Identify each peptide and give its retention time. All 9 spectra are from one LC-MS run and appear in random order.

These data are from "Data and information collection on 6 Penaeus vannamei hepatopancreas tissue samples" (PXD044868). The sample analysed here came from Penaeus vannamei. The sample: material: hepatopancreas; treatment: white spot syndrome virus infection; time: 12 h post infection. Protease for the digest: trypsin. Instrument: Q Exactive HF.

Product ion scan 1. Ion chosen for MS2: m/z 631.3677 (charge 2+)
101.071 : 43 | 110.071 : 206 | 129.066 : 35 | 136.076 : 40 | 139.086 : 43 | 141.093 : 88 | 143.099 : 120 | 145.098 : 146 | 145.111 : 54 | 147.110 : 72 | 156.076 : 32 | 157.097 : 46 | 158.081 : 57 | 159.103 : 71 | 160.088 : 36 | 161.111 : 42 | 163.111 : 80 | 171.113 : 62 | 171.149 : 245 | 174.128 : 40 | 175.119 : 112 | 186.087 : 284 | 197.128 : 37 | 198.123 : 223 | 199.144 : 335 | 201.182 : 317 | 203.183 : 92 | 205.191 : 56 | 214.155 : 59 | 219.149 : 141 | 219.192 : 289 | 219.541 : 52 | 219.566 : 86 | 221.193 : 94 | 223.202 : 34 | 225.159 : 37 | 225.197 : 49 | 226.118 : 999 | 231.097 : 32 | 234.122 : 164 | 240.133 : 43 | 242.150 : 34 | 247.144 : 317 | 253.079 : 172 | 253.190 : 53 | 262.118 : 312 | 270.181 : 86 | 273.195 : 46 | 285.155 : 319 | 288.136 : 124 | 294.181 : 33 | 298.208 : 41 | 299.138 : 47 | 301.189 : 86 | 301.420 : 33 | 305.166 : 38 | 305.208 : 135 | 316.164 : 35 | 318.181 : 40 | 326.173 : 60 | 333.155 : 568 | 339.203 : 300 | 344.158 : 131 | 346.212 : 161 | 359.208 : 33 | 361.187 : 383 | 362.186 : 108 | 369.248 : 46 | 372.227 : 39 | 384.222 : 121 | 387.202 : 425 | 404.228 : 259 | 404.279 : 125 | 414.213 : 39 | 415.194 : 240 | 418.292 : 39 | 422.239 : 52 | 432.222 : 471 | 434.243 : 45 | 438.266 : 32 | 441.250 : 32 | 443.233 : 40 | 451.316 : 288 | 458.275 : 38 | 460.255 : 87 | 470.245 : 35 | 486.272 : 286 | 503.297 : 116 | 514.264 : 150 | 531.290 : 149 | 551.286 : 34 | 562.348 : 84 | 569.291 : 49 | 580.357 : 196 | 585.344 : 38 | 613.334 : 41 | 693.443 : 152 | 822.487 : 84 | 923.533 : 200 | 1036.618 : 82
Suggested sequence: PQLTEIEK(itraq8)
ID confidence: 0.99
Annotation: Q immonium 101.071 | a2 198.123 | b2 226.118 | b3 339.203 | b4-H2O 422.239 | y1 451.316 | b5-H2O 551.286 | y2-H2O 562.348 | b5 569.291 | y2 580.357 | y3 693.443 | y4 822.487 | y5 923.533 | y6 1036.618
Recorded at 30.0 min

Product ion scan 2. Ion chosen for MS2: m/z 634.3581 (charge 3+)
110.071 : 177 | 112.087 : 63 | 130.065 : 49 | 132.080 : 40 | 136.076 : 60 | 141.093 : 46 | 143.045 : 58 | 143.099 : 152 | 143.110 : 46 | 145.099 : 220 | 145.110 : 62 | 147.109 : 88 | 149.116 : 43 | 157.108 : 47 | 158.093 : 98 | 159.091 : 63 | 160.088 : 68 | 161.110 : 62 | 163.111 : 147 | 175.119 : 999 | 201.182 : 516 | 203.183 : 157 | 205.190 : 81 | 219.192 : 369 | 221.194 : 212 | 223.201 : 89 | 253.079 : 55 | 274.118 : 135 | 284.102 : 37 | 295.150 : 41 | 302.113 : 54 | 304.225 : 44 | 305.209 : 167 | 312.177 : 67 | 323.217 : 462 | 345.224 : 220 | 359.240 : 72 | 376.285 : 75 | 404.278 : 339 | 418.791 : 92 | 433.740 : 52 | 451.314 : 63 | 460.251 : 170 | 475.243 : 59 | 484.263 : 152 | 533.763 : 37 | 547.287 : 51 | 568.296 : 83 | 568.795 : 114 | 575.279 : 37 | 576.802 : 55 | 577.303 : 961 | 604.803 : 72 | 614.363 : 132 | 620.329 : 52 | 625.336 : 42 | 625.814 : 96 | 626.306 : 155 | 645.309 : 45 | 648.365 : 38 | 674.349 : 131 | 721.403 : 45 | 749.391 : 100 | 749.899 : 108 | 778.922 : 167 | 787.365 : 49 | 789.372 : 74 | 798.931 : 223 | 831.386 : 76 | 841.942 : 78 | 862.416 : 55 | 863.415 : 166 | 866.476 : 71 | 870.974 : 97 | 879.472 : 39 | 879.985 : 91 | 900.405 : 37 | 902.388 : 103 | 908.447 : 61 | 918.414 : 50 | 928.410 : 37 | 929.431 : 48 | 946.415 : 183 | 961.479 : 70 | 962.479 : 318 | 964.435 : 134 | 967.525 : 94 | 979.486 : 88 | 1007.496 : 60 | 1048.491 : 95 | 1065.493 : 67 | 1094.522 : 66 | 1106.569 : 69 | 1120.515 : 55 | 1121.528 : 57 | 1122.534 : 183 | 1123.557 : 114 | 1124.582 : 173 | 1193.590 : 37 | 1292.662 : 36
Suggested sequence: (itraq8)-VK(itraq8)FEDVDDVAR
ID confidence: 0.99
Annotation: R-NH3 immonium 112.087 | y1-H2O 157.108 | y1-NH3 158.093 | y1 175.119 | y3 345.224 | a1 376.285 | b1 404.278 | b2^2 418.791 | y4 460.251 | y5 575.279 | b5^2 614.363 | y6 674.349 | b7^2 721.403 | y10^2 749.391 | y10^2 13C 749.899 | b8^2 778.922 | y7 789.372 | y8-H2O 900.405 | y8 918.414 | y9 1065.493
Recorded at 34.3 min

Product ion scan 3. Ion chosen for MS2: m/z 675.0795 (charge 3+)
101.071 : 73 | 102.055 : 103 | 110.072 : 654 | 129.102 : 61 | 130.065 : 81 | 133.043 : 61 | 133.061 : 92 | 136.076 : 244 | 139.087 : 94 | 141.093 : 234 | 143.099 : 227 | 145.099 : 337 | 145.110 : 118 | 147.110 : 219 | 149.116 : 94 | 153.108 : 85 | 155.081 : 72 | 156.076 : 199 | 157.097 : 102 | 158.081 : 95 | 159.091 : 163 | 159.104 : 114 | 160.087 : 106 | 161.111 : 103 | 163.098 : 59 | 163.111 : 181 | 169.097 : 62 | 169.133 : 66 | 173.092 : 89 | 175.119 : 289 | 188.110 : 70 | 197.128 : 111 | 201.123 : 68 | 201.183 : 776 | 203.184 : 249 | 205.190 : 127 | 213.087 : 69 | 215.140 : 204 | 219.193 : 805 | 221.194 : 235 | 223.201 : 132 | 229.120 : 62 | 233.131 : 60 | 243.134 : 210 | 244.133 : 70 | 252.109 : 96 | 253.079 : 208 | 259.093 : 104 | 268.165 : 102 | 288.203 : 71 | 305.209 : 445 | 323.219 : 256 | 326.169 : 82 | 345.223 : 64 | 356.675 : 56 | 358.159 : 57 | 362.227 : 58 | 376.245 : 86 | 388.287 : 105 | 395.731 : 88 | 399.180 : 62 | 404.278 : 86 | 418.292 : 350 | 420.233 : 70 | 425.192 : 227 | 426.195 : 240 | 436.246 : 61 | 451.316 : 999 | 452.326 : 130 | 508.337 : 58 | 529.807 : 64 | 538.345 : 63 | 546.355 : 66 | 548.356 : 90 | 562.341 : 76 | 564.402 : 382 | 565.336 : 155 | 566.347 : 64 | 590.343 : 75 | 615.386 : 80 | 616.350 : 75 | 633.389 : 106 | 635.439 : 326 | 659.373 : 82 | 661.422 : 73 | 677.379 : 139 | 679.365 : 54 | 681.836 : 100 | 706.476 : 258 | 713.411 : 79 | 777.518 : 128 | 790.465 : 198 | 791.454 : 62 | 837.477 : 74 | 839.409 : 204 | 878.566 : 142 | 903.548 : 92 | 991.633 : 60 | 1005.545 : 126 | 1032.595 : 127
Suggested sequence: LEDK(itraq8)LELTAAAIK(itraq8)
ID confidence: 0.99
Annotation: E immonium 102.055 | a2 215.140 | b2 243.134 | y4-NH3^2 345.223 | b3 358.159 | b4^2 395.731 | y1 451.316 | y2 564.402 | y3 635.439 | b9^2 659.373 | int(DK(itraq8)L) 661.422 | int(EDK(itraq8)) 677.379 | y4 706.476 | y5 777.518 | b4 790.465 | y6 878.566 | b5 903.548 | y7 991.633 | b6 1032.595
Recorded at 41.2 min

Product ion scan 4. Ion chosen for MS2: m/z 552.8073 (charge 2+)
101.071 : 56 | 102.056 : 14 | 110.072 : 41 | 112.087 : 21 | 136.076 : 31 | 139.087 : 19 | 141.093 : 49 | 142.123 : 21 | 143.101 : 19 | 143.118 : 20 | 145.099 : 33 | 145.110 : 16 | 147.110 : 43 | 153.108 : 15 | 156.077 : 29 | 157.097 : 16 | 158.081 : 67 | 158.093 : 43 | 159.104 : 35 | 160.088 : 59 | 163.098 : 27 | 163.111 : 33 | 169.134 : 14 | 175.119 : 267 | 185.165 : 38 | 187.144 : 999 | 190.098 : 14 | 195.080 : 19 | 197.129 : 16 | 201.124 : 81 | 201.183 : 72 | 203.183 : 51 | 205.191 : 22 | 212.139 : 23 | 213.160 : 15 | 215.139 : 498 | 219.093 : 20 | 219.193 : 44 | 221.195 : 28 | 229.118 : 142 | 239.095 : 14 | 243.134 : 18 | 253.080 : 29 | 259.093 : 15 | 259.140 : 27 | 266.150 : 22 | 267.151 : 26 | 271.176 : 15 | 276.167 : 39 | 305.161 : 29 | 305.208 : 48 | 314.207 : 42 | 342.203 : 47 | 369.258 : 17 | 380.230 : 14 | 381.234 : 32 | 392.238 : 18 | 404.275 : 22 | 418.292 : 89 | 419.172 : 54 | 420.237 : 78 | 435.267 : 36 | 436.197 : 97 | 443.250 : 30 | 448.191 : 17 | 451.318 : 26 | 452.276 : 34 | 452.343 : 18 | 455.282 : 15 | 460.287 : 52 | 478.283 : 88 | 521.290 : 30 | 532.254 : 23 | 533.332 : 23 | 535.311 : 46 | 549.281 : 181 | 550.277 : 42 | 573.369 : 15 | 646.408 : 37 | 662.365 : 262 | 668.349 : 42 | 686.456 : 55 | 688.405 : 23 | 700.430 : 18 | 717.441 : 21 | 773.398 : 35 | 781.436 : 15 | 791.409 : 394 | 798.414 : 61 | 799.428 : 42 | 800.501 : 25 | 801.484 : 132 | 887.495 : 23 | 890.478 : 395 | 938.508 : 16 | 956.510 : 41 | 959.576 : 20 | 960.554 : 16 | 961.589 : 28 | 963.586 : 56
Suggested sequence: TLVEILC(cam)TR
ID confidence: 0.99
Annotation: E immonium 102.056 | R-NH3 immonium 112.087 | y1-NH3 158.093 | y1 175.119 | int(LV-CO) 185.165 | a2 187.144 | b2-H2O 197.129 | int(VE-CO) 201.124 | int(LV) 213.160 | b2 215.139 | int(VE) 229.118 | int(EI) 243.134 | y2-NH3 259.140 | y2 276.167 | b3 314.207 | int(LVE) 342.203 | y3-NH3 419.172 | y3 436.197 | b4 443.250 | y4-NH3 532.254 | y4 549.281 | y5 662.365 | y6-H2O 773.398 | y6 791.409 | y7 890.478
Recorded at 43.1 min

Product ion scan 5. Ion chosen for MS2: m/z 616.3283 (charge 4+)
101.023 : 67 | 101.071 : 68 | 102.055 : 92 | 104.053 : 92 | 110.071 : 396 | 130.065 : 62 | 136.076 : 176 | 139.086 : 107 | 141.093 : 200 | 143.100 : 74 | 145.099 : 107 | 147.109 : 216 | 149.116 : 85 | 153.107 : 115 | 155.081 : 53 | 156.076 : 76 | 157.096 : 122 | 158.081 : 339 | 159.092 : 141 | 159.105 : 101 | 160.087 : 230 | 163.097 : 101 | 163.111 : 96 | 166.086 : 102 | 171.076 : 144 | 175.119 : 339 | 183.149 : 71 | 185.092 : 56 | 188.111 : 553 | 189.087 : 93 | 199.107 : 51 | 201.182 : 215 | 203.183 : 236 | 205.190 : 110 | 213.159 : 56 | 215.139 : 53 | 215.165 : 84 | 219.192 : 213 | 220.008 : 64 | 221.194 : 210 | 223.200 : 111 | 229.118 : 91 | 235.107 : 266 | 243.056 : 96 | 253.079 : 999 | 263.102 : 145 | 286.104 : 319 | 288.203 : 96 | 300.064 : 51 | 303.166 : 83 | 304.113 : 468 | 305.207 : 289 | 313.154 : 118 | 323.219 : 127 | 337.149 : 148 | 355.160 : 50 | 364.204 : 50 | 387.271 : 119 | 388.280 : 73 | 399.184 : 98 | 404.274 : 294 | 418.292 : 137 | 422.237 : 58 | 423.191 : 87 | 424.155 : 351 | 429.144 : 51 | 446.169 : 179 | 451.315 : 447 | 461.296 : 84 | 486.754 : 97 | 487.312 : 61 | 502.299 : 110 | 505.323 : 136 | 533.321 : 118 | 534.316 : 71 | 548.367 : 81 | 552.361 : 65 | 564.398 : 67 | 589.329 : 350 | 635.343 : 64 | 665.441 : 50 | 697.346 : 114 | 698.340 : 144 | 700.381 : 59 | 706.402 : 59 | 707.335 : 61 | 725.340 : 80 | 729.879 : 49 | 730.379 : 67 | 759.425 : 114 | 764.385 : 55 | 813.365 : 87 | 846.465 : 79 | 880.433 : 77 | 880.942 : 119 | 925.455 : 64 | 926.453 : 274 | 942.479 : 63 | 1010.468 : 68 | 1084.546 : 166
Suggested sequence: (itraq8)-VTPTGWGRPSDSASGISDVLR
ID confidence: 0.99
Annotation: W immonium 159.092 | y1 175.119 | y2 288.203 | y3 387.271 | b1 404.274 | b2-H2O 487.312 | y4 502.299 | b2 505.323 | y5 589.329 | b11^2 729.879 | y14^2 730.379 | y7 759.425 | b12-H2O^2 764.385 | y8 846.465 | y17^2 880.433 | b15^2 880.942
Recorded at 42.7 min

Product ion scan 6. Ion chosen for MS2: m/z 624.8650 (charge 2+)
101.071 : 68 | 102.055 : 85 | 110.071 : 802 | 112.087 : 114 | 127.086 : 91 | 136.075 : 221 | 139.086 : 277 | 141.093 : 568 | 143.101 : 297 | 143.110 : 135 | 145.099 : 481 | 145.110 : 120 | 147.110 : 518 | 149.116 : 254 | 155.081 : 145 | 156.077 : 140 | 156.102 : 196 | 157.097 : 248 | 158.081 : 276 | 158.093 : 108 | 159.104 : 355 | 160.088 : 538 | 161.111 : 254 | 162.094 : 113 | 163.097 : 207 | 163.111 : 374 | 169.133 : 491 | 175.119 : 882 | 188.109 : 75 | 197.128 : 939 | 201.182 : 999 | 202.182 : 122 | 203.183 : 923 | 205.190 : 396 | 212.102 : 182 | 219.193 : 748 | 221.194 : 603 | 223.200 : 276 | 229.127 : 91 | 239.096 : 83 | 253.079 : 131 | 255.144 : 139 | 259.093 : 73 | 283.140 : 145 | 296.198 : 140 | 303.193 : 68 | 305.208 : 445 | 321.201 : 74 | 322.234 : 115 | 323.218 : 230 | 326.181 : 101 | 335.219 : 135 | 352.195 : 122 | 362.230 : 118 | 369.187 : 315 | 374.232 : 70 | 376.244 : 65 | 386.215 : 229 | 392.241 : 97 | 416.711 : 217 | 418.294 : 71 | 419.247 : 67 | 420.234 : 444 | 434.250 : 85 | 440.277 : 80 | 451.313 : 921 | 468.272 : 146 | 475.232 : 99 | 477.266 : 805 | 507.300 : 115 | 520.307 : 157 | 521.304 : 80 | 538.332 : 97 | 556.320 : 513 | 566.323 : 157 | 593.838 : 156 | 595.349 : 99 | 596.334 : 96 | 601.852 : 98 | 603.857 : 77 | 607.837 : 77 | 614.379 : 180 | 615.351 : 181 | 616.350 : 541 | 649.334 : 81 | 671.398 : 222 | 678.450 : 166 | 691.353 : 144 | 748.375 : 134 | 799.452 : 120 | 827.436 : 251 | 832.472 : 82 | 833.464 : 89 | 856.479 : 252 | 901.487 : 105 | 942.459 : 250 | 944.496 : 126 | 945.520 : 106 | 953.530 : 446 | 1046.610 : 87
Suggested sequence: VPVPGGAGYK(itraq8)
ID confidence: 0.99
Annotation: Y immonium 136.075 | a2 169.133 | b2 197.128 | int(PGG) 212.102 | int(PGGA) 283.140 | b3 296.198 | y6-NH3^2 420.234 | y1 451.313 | y7^2 477.266 | b6 507.300 | y2 614.379 | precursor-NH3^2 616.350 | y3 671.398 | y5 799.452 | y6 856.479 | y7 953.530
Recorded at 26.6 min

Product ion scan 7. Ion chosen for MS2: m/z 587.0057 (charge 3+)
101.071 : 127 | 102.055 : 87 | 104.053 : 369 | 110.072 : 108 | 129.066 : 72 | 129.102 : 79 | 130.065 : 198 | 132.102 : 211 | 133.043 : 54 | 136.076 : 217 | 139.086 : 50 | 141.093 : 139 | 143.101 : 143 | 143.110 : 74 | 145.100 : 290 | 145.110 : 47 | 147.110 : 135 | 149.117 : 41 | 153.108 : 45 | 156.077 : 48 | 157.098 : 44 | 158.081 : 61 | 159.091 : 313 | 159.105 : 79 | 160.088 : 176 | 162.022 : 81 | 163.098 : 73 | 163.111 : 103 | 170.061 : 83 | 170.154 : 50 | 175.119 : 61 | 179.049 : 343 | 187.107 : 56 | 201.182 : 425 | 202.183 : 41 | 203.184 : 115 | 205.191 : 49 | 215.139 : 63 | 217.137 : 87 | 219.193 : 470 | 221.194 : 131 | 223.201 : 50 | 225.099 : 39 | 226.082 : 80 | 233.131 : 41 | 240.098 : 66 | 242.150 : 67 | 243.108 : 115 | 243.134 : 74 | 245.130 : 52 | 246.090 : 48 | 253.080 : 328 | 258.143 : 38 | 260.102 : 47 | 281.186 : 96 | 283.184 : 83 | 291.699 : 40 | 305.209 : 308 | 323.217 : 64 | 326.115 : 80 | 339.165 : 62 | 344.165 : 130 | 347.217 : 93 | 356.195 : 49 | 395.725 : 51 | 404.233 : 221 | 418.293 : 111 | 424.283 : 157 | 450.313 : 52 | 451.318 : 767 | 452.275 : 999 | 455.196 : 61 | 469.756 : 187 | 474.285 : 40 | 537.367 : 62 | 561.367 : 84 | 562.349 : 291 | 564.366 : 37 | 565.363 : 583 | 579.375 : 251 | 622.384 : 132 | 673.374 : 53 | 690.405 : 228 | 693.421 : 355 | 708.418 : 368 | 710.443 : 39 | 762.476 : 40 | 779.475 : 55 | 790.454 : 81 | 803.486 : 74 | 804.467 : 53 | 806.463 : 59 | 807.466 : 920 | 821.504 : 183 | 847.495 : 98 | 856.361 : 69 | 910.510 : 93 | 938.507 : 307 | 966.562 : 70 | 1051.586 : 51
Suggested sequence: (itraq8)-FLQNMLEQK(itraq8)
ID confidence: 0.99
Annotation: Q immonium 101.071 | E immonium 102.055 | M immonium 104.053 | int(LE-CO) 215.139 | int(ML-CO) 217.137 | int(LQ) 242.150 | int(QN) 243.108 | int(LE) 243.134 | int(ML) 245.130 | int(NM) 246.090 | int(LQN) 356.195 | a1 424.283 | y1 451.318 | b1 452.275 | a2 537.367 | y2-H2O 561.367 | y2-NH3 562.349 | b2 565.363 | y2 579.375 | y3-H2O 690.405 | b3 693.421 | y3 708.418 | a4 779.475 | y4-H2O 803.486 | y4-NH3 804.467 | b4 807.466 | y4 821.504 | a5 910.510 | b5 938.507 | b6 1051.586
Recorded at 52.2 min

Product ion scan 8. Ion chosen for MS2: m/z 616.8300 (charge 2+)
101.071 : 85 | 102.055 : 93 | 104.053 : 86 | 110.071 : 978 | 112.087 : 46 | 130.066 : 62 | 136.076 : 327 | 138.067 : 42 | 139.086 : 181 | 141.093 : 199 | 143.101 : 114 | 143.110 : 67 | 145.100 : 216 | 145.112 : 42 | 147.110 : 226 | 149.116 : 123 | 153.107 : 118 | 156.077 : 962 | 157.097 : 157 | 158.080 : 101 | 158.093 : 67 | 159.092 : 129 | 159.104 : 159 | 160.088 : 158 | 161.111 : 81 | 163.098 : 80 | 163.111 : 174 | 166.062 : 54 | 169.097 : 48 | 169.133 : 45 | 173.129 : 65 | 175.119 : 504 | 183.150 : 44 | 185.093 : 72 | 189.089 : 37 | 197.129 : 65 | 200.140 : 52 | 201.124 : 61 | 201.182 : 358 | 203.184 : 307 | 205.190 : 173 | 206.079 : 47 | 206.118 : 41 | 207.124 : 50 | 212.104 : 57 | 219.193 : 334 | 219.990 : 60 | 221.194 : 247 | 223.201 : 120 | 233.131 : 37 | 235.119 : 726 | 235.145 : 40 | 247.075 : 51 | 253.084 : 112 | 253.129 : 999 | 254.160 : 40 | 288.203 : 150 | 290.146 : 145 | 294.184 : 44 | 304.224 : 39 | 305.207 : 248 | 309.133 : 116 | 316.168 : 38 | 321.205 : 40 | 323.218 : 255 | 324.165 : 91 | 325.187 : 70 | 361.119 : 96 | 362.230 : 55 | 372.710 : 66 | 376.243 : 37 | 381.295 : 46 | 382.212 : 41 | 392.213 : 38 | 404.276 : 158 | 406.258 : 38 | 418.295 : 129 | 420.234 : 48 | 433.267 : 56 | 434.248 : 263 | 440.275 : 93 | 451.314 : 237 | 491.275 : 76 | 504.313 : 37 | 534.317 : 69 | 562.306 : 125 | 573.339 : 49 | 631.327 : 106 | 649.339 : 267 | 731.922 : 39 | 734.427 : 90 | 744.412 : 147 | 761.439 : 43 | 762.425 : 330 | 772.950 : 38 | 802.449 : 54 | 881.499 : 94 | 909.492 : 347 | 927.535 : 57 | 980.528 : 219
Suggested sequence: (itraq8)-EGASLFAPH
ID confidence: 0.99
Annotation: E immonium 102.055 | H immonium 110.071 | y1-H2O 138.067 | y1 156.077 | y2-H2O 235.119 | y2 253.129 | y3 324.165 | a1 406.258 | b1 434.248 | b2 491.275 | a3 534.317 | b3 562.306 | b4-H2O 631.327 | b4 649.339 | a5 734.427 | b5-H2O 744.412 | b5 762.425 | a6 881.499 | b6 909.492 | b7 980.528
Recorded at 35.5 min

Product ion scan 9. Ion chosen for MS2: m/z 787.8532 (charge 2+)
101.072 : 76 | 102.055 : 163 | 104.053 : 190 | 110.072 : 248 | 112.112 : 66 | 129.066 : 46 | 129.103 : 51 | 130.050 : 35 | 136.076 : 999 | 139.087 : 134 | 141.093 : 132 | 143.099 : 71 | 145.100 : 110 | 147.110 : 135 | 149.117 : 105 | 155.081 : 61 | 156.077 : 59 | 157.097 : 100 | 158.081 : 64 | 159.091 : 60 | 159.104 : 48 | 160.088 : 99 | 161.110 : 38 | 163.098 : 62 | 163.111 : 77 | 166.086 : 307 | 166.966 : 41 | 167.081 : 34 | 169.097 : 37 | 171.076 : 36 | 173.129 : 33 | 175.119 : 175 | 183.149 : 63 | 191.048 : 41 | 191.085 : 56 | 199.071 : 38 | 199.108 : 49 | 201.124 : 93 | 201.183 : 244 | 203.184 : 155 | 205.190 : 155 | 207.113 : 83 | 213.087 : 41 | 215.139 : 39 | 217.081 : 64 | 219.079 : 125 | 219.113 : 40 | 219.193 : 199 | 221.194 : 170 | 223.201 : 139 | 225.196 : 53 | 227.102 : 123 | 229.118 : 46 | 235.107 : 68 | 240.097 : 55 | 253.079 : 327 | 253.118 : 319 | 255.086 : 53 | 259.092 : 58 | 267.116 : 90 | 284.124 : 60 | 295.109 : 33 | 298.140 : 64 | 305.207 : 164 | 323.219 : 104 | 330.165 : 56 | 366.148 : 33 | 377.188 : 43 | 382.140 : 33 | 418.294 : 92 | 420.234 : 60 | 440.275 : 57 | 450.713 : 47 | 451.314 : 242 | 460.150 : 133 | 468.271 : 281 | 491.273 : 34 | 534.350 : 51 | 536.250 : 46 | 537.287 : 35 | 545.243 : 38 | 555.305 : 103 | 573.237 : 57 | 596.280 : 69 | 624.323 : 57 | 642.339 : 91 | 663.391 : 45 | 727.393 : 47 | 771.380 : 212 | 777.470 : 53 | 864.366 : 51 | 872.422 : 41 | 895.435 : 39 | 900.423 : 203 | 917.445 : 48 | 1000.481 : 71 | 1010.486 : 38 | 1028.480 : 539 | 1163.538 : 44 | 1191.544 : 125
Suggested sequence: (itraq8)-YSSEEQYMSF
ID confidence: 0.99
Annotation: Q immonium 101.072 | E immonium 102.055 | M immonium 104.053 | Y immonium 136.076 | y1 166.086 | y2-H2O 235.107 | y2 253.118 | y3-H2O 366.148 | int(YMS) 382.140 | a1 440.275 | b1 468.271 | b2 555.305 | b3-H2O 624.323 | b3 642.339 | b4 771.380 | a5 872.422 | b5 900.423 | a6 1000.481 | b6 1028.480 | b7 1191.544
Recorded at 46.2 min